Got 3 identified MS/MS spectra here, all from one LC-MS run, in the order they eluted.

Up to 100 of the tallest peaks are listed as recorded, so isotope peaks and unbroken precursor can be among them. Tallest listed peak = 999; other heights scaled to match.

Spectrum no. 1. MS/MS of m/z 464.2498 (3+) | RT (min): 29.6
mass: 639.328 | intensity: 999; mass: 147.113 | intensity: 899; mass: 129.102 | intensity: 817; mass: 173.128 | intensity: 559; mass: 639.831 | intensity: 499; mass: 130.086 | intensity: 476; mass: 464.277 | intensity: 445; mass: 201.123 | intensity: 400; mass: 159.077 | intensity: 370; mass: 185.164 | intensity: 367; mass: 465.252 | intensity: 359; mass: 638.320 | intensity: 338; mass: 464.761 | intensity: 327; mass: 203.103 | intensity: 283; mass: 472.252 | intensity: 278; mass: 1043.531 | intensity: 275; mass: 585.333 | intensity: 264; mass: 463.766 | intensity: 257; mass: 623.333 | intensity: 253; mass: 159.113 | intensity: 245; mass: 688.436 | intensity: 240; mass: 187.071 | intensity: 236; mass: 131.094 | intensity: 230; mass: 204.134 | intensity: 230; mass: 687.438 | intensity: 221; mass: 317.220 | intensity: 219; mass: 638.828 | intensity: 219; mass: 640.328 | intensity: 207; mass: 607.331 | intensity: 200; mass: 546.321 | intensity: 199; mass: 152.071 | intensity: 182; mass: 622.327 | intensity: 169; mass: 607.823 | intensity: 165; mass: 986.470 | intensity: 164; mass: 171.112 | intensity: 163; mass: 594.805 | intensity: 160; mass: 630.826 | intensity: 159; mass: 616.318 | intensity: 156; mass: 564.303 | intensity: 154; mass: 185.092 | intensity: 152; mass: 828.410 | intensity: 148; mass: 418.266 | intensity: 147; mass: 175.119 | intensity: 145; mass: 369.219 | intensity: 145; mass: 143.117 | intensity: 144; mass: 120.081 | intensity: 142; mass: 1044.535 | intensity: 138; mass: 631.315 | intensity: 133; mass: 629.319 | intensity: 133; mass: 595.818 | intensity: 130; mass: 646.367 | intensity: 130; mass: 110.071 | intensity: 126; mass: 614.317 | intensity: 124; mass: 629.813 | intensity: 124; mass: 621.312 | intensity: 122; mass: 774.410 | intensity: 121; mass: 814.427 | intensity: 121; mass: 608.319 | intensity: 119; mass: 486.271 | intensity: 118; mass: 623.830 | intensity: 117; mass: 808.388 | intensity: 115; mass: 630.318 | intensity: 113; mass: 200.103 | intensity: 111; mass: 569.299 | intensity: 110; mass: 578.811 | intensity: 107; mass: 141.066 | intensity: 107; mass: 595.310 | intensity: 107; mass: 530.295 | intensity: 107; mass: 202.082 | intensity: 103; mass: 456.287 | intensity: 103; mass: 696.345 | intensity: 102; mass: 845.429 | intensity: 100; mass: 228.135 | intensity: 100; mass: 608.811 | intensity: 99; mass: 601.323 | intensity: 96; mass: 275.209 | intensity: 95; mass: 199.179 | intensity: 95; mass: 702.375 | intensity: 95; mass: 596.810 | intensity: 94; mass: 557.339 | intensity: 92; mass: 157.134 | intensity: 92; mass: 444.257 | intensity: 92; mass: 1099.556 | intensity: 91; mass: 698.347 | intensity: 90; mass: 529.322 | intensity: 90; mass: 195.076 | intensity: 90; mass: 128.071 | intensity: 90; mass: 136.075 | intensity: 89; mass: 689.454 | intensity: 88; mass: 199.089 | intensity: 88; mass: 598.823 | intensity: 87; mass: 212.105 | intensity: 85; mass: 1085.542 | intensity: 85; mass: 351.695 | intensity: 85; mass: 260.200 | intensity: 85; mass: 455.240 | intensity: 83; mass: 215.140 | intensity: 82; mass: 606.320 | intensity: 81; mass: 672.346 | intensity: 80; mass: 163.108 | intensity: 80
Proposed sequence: ISVREPM[Dioxidation]QTGIK
Estimated confidence: strong
Interpreted peaks: y1-H2O+ = 129.102, y1-NH3+ = 130.086, y1+ = 147.113, y3++ = 159.113, a2+ = 173.128, b2+ = 201.123, y2+ = 260.200, y3+ = 317.220, y4+ = 418.266, b4+ = 456.287, internal-SVRE = 472.252, y5+ = 546.321, a5+ = 557.339, b5+ = 585.333, y10++ = 595.818, b11-NH3++ = 614.317, y11-NH3++ = 630.826, y11++ = 639.328, y11++ iso1 = 639.831, y11++ iso2 = 640.328, b7+ = 845.429

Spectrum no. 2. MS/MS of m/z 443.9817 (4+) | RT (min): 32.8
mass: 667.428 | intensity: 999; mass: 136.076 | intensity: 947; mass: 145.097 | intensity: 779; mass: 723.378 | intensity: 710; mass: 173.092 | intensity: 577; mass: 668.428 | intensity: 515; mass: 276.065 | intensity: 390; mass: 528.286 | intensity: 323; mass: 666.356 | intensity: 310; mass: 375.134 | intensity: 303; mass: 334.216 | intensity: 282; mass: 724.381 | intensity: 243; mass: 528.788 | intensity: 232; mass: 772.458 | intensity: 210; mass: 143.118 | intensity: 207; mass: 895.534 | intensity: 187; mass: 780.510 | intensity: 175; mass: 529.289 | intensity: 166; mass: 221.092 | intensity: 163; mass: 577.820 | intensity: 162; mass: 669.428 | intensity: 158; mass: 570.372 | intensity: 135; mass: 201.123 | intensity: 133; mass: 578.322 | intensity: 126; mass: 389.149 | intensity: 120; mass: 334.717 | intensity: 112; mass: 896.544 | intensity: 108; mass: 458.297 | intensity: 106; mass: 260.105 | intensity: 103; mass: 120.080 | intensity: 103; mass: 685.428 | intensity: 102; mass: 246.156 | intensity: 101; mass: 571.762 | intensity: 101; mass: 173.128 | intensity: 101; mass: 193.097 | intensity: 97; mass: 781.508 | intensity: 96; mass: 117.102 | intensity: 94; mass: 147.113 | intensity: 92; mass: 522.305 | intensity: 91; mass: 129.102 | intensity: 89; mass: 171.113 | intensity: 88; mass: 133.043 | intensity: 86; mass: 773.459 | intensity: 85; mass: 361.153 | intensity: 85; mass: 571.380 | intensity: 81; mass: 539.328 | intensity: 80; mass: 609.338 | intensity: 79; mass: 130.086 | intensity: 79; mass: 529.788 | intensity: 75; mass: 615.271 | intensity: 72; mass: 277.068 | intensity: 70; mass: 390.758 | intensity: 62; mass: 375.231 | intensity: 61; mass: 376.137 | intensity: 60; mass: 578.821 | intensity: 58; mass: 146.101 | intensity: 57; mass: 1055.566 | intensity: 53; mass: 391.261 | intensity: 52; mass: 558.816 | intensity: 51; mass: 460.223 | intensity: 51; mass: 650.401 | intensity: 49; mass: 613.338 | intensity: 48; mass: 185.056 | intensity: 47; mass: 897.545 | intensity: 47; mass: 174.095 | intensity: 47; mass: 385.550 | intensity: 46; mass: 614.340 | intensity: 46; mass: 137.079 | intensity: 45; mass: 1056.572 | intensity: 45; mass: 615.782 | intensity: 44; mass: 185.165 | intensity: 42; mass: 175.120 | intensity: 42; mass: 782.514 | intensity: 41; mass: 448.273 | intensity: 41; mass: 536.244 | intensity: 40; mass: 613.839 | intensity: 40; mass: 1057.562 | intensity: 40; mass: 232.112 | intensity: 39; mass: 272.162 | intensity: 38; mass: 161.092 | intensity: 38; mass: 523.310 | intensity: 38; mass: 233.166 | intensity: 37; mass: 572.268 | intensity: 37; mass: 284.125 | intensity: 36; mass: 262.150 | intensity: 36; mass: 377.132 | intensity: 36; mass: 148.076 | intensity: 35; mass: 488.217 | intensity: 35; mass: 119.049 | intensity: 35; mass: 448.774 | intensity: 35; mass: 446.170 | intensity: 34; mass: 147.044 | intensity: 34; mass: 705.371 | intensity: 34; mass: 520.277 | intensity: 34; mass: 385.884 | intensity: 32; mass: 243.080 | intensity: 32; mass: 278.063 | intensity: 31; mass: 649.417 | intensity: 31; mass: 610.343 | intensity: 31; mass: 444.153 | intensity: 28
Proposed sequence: VEMLERKYGGSFLSR with an M+1 precursor
Estimated confidence: strong
Interpreted peaks: Imm-F = 120.080, Imm-Y = 136.076, Imm-Y iso1 = 137.079, y1+ = 175.120, a2+ = 201.123, y2+ = 262.150, y3+ = 375.231, y4+ = 522.305, y4+ iso1 = 523.310, y5+ = 609.338, y5+ iso1 = 610.343, y6+ = 666.356, y7-H2O+ = 705.371, y7+ = 723.378, y7+ iso1 = 724.381

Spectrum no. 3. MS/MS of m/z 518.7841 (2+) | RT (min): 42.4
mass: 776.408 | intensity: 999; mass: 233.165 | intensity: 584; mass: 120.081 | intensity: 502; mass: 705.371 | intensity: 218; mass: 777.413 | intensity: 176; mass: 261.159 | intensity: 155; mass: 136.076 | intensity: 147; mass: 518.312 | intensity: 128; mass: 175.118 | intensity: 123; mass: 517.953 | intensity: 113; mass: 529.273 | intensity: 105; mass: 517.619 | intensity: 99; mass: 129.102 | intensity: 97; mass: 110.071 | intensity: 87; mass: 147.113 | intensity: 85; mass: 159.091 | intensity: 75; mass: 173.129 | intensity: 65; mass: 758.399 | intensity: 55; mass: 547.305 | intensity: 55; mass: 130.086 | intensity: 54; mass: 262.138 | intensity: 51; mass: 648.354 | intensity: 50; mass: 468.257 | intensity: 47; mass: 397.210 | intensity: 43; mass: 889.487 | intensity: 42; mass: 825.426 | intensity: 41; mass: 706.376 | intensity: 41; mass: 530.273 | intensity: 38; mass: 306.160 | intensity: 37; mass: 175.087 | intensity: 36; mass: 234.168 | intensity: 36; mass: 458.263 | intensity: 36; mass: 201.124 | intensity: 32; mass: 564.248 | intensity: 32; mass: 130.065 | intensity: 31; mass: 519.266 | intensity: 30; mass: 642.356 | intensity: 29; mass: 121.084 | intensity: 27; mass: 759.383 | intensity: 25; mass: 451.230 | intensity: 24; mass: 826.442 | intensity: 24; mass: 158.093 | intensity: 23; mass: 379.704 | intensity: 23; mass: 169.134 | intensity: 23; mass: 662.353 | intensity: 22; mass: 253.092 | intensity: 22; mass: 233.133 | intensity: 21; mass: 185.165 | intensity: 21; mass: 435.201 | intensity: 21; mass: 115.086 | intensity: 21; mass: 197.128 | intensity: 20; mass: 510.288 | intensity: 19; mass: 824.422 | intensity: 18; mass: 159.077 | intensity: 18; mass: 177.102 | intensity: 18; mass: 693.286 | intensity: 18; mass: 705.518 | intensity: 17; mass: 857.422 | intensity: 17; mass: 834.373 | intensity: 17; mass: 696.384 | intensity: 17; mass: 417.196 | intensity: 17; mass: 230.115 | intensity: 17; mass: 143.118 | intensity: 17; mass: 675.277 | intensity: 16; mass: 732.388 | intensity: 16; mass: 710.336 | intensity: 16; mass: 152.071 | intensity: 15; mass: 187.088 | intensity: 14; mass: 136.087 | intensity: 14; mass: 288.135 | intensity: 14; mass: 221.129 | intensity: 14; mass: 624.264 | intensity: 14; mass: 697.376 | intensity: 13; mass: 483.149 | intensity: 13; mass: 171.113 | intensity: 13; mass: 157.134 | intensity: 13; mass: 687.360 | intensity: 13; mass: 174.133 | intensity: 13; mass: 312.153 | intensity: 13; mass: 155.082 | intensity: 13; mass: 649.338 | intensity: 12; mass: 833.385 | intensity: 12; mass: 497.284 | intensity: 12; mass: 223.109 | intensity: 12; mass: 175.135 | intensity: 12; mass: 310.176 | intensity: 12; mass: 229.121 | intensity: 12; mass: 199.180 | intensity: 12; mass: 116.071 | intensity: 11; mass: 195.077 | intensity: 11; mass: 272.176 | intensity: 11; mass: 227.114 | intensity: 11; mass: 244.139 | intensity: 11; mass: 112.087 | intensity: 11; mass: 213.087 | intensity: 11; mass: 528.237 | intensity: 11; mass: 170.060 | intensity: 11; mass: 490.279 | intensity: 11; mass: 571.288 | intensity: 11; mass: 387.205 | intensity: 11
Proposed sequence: FIAGTGCLVR
Estimated confidence: very strong
Interpreted peaks: Imm-R-NH3 = 112.087, Imm-F = 120.081, Imm-F iso1 = 121.084, y1-NH3+ = 158.093, internal-GT = 159.077, y1+ = 175.118, internal-AGT = 230.115, a2+ = 233.165, a2+ iso1 = 234.168, b2+ = 261.159, y8-H2O++ = 379.704, y4+ = 490.279, b6-H2O+ = 529.273, b6-H2O+ iso1 = 530.273, y5+ = 547.305, y6+ = 648.354, y7-H2O+ = 687.360, y7+ = 705.371, y7+ iso1 = 706.376, y8-H2O+ = 758.399, y8-NH3+ = 759.383, y8+ = 776.408, y8+ iso1 = 777.413, y9+ = 889.487

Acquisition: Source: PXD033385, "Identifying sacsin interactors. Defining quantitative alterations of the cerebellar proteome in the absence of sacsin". The study's record names Homo sapiens and Mus musculus. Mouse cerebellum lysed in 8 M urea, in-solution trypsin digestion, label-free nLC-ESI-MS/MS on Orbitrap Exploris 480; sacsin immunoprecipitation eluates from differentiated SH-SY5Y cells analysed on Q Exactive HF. Recorded for this sample: strain: C57BL/6; material: cerebellum; genotype: Sacs knockout; extract: whole tissue lysate (8 M urea); method: Orbitrap Exploris 480. Enzyme: trypsin. The method of fragmentation was HCD.